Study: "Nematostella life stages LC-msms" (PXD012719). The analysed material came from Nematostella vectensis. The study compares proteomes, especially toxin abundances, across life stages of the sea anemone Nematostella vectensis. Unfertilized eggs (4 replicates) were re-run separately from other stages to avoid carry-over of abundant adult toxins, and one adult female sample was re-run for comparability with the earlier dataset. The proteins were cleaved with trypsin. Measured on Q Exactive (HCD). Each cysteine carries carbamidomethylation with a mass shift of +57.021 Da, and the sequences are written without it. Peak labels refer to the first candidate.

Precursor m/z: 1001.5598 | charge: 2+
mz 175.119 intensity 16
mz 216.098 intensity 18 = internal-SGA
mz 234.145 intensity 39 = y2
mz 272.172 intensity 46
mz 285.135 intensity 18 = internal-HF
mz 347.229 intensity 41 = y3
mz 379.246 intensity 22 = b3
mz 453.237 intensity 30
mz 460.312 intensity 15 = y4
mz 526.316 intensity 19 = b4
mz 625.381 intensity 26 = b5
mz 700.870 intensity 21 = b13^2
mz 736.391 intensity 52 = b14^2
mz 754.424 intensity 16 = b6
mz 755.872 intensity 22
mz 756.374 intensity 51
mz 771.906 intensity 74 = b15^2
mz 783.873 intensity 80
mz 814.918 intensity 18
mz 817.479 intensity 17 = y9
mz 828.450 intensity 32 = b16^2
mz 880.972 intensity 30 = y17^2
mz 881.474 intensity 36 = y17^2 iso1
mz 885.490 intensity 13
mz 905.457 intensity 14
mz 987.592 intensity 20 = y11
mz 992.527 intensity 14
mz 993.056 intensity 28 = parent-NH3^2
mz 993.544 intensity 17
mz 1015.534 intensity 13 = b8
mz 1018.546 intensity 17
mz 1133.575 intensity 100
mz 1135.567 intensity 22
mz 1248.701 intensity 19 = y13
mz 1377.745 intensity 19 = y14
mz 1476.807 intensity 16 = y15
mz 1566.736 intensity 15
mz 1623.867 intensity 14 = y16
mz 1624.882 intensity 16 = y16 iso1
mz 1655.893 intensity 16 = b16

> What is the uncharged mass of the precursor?
(m/z − 1.00728) × 2 = 2001.105 Da.

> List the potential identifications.
- KLHFVENFGLSGAAAIISK [very strong]

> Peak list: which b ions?
b3, b4, b5, b6, b8, b13, b14, b15 and b16.